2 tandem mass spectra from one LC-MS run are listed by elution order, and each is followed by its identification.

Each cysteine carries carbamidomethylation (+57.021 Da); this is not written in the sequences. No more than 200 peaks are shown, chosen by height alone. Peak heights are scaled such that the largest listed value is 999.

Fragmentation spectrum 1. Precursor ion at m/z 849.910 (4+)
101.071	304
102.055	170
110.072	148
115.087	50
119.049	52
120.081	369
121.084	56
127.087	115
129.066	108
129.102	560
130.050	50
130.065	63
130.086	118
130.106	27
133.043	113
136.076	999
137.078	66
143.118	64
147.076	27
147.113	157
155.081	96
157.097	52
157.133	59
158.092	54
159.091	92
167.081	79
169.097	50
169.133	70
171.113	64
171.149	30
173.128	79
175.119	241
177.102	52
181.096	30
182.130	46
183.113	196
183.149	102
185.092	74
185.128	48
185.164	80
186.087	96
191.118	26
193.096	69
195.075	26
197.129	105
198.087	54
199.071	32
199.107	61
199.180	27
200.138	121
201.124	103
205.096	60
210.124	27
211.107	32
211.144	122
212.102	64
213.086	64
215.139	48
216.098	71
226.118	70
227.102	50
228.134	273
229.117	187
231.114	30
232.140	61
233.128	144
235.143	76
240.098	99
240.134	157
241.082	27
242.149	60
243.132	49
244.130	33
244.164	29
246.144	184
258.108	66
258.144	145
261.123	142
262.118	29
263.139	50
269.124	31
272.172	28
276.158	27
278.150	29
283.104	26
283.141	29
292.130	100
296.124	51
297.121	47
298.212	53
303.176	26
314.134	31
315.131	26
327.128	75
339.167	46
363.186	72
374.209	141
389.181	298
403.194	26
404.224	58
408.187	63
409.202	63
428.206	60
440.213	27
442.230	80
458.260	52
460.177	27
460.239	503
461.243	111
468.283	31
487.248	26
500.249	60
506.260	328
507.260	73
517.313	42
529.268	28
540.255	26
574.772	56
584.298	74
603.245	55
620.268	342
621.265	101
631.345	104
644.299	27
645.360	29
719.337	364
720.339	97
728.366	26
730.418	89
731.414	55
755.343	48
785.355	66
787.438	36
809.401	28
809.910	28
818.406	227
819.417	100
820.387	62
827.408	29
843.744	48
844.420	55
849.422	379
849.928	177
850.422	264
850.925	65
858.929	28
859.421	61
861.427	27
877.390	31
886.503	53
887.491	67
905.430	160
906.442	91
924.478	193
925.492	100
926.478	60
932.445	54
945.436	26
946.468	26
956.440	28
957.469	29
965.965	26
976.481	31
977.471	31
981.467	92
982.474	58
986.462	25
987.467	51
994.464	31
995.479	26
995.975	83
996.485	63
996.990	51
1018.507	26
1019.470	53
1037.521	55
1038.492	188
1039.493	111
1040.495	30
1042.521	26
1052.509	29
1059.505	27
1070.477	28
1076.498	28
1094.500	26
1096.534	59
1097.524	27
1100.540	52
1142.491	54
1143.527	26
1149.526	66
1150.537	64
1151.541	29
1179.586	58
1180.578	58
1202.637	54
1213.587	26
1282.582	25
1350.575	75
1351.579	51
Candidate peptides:
1. KEPLYVGVDDDKAN[Deamidated]ATVDGLEQGYVVCPSEK [probable]
Peak labels:
ion	m/z
immonium Q	101.071
immonium E	102.055
y1-H2O	129.102
y1-NH3	130.086
immonium C(cam)	133.043
immonium Y	136.076
immonium Y isotope	137.078
y1	147.113
b3-H2O++	169.097
b2-H2O	240.134
internal AN[Deamidated]A	258.108
b2	258.144
y2	276.158
internal PSE-H2O	296.124
internal EQG-H2O	297.121
internal PSE	314.134
internal EQG	315.131
y3	363.186
internal PLY	374.209
y4-H2O	442.230
y4	460.239
y4 isotope	461.243
b4	468.283
y10-H2O++	574.772
y5-NH3	603.245
y5	620.268
b5	631.345
y6	719.337
y6 isotope	720.339
b6	730.418
b7	787.438
y7	818.406
b16++	859.421
b8	886.503
y8	981.467
y8 isotope	982.474
b19-NH3++	986.462
y19++	1019.470
y9	1038.492
y9 isotope	1039.493
y9 2nd isotope	1040.495
b20-H2O++	1042.521
y10-NH3	1149.526
y10-NH3 isotope	1150.537
y10-NH3 2nd isotope	1151.541

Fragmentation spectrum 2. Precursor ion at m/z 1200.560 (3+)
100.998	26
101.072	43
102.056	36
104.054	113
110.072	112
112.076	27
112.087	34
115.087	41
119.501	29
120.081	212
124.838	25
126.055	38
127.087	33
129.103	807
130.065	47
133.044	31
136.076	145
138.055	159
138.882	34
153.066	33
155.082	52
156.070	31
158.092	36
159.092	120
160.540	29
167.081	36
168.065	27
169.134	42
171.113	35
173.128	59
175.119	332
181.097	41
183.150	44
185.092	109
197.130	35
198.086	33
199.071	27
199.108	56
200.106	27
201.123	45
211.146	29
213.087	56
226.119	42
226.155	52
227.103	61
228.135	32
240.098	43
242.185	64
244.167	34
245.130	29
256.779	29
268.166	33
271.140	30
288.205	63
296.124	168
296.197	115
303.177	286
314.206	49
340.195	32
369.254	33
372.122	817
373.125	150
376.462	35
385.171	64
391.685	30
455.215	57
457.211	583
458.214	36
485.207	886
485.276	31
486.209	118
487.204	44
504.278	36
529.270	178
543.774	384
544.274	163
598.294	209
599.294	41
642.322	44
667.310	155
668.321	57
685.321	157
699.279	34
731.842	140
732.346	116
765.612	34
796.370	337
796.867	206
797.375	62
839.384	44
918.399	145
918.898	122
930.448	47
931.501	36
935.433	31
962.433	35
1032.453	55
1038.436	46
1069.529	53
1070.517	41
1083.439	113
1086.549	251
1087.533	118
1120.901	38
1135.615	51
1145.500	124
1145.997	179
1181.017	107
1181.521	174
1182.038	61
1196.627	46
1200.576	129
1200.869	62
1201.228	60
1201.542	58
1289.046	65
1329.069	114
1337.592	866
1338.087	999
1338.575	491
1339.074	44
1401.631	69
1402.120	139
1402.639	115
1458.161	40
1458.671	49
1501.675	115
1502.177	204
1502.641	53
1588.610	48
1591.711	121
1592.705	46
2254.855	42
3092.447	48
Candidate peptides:
1. [Gln->pyro-Glu]-QEMLLSLKPSEAPELDEDEGFGDWSQRPEQR [confident]
Peak labels:
ion	m/z
immonium Q	101.072
immonium E	102.056
immonium M	104.054
immonium R-NH3	112.087
immonium F	120.081
y1-NH3	158.092
immonium W	159.092
internal PS-H2O	167.081
internal LS-CO	173.128
y1	175.119
internal PS	185.092
internal PE-CO	199.108
internal LS	201.123
a2	213.087
internal KP	226.155
internal PE	227.103
internal LK	242.185
internal ML	245.130
internal LLS-H2O	296.197
y2	303.177
internal LLS	314.206
b3	372.122
b3 isotope	373.125
internal PSEA	385.171
internal PELD	455.215
a4	457.211
a4 isotope	458.214
b4	485.207
b4 isotope	486.209
internal ELDE	487.204
y4	529.270
y8++	543.774
y8++ isotope	544.274
b5	598.294
b5 isotope	599.294
b6-H2O	667.310
b6	685.321
internal PELDED	699.279
y12++	731.842
y12++ isotope	732.346
y13++	796.370
y13++ isotope	796.867
y13++ 2nd isotope	797.375
y15++	918.399
y15++ isotope	918.898
y17++	1032.453
y8-NH3	1069.529
y8	1086.549
y19++	1145.500
y19++ isotope	1145.997
y20++	1181.017
y20++ isotope	1181.521
y22++	1289.046
y23-NH3++	1329.069
y23++	1337.592
y23++ isotope	1338.087
y24++	1401.631
b26++	1458.161
b26++ isotope	1458.671
y26++	1501.675
y26++ isotope	1502.177
y13	1591.711
y13 isotope	1592.705

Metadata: Biological source: Homo sapiens. Nuclear protein extracts of untreated PBMCs, split into four fractions, digested and analysed by LC-MS/MS on a Q Exactive high-resolution mass spectrometer. The digesting enzyme was trypsin. Spectra were acquired by HCD fragmentation.